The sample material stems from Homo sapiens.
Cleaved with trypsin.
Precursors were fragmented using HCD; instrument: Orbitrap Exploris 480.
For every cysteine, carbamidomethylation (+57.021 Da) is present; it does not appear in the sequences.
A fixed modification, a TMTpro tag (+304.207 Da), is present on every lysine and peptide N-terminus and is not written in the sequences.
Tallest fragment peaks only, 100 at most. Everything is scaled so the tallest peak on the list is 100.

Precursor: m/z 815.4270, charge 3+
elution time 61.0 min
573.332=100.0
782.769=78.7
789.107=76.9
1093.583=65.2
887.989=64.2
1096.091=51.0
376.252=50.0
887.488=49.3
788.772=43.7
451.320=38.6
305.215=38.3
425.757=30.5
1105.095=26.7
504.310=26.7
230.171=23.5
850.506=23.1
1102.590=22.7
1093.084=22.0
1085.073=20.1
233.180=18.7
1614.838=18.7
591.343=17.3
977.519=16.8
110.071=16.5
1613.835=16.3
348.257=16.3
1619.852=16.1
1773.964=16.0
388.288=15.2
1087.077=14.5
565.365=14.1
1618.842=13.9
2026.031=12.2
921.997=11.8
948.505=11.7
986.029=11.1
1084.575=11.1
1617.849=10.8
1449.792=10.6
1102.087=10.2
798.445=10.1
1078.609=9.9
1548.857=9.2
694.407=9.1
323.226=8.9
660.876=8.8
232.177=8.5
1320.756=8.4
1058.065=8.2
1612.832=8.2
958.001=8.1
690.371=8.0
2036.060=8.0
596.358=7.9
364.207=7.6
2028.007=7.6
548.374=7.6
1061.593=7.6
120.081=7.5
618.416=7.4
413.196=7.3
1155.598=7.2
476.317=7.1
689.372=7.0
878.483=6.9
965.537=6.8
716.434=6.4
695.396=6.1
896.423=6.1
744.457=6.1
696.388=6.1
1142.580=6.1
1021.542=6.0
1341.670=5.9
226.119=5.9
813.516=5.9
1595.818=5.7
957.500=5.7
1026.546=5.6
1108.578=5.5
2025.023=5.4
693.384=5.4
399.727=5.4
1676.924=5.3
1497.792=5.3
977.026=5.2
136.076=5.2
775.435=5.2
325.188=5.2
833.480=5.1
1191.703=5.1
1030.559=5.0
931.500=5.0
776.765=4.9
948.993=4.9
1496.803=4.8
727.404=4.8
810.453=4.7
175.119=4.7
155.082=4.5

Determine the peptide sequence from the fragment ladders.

The neutral mass is 2443.259 Da for the 3+ precursor at m/z 815.4270.

Reading from the C-terminal end, the y series starts at water plus a proton (19.018):
y1 451.320: +432.302 = K(+304.21)
y2 565.365: +114.045 = N
y3 694.407: +129.042 = E
y4 850.506: +156.099 = R
y5 965.537: +115.031 = D
y6 1078.609: +113.072 = L/I
y7 1191.703: +113.094 = L/I
y8 1320.756: +129.053 = E
y9 1449.792: +129.036 = E
y10 1548.857: +99.065 = V
y(n) 1676.924: +128.067 = a gap that could be Q, or A + G
y(n) 1773.964: +97.040 = P
Gap from the last y ion to MH+: 670.30 = a stretch of undetermined residues

The b series is read from the N-terminus and starts from a proton (1.007):
b1 376.252: +375.245 = A with the terminal +304.21
b2 504.310: +128.058 = Q
b(n) 896.423: +392.113 = a stretch of undetermined residues

The complement of y 1773.964 lies 167.00 from b 504.310: S(+79.97)

From these steps alone: AQS(+79.97)P[128.067]VEELLDRENK. L is written for L/I.

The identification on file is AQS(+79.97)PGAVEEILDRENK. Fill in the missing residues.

- GA: calculated 128.059, observed 128.067
The peptide's calculated mass is 2443.261 Da.

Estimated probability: 99%
Matched peaks: internal-PG (155.082), internal-PGA (226.119), intact tag (305.215), internal-PGAV (325.188), a1 (348.257), b1 (376.252), y4++ (425.757), y1 (451.320), a2 (476.317), b2 (504.310), y2 (565.365), b3-H3PO4 (573.332), y7++ (596.358), y8++ (660.876), y3 (694.407), b5-H3PO4 (727.404), parent-H3PO4+++ (782.769), b6-H3PO4 (798.445), y11++ (810.453), y4-NH3 (833.480), y4 (850.506), y13-H2O++ (878.483), y13++ (887.488), y13++ 13C (887.989), b6 (896.423), y14-H3PO4++ (921.997), y5-NH3 (948.505), y5 (965.537), y15-H3PO4++ (986.029), b8-H3PO4 (1026.546), y6-NH3 (1061.593), y6 (1078.609), b9-H3PO4 (1155.598), y7 (1191.703), y8 (1320.756), y9 (1449.792), b12-H3PO4 (1496.803), y10 (1548.857), y12 (1676.924), y13 (1773.964)